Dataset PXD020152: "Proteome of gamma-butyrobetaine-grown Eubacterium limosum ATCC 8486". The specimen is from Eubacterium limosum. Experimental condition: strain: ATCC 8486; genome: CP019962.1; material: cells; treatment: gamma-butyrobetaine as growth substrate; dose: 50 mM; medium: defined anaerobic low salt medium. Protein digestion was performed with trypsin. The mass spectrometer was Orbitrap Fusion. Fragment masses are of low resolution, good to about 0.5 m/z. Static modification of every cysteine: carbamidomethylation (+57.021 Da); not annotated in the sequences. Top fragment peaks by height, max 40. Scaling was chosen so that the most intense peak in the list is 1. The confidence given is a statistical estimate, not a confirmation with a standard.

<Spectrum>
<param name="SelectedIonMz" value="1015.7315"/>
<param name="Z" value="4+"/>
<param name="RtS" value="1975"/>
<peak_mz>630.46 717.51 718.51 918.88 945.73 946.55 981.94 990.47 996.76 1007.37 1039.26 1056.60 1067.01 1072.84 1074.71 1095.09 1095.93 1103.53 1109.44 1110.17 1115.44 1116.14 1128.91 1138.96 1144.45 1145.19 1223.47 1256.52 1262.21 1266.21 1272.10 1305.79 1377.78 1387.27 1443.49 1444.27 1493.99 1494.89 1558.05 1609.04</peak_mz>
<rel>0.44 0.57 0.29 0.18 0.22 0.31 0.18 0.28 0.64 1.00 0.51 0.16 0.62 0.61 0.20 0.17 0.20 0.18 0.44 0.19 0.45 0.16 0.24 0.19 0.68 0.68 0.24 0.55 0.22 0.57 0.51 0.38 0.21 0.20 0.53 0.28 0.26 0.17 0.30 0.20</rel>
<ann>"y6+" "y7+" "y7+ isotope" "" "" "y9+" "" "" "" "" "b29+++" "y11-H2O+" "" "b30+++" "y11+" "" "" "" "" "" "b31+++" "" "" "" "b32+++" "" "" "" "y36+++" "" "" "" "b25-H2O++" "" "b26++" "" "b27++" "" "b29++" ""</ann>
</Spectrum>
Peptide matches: {"IYVDAVVVAEEGDHQQCFGHPFDASLTGATQSPLGDTK": "60%"}
Precursor neutral mass: 4058.897 Da